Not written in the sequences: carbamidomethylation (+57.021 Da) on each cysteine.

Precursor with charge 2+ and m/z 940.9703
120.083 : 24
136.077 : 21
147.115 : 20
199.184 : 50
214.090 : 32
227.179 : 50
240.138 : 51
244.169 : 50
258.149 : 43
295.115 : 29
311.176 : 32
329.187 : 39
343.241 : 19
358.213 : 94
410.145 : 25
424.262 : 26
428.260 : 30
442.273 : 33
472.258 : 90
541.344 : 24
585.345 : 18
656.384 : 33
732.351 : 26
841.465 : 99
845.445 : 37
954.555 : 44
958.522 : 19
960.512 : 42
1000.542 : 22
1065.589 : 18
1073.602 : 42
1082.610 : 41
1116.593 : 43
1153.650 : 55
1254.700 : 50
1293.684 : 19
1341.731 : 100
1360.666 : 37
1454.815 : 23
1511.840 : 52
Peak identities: 120.083 is imm F, 147.115 is y1, 199.184 is a2, 227.179 is b2, 244.169 is y2, 732.351 is y6, 845.445 is y7, 958.522 is y8, 1116.593 is y10, 1360.666 is y12
Suggested sequence: IIFM(+15.99)DEGTIIEETEPK (good)
Modifications: oxidation on M4 | Formula: C83H133N17O30S | Calculated mass: 1879.9125 Da | Precursor mass error: +7.2 ppm | Share of listed intensity explained: 22% | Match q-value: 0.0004 | From protein: Amino acid ABC transporter ATP-binding protein (artR, A0A1D2KPF1) | Species: Brochothrix thermosphacta | Measured neutral mass: 1879.926 Da
Likely interfering peptide: VSALGLSTAQIGQAINPNK (2+, m/z 941.54): 258.149 is b3, 358.213 is y3, 472.258 is y4, 541.344 is b6, 585.345 is y5, 656.384 is y6, 841.465 is y8, 954.555 is y9, 1082.610 is y10, 1153.650 is y11, 1254.700 is y12, 1341.731 is y13, 1454.815 is y14, 1511.840 is y15

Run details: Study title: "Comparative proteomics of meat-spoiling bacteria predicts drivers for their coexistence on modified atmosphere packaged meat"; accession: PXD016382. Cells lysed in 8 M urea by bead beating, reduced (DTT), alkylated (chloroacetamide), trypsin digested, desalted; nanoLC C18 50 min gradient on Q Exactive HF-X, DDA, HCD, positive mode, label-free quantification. Experimental condition: material: bacterial cells; medium: meat simulation medium; time: exponential growth phase. Proteins were digested with trypsin. Peptides were fragmented with HCD and the spectra were recorded on Q Exactive HF-X.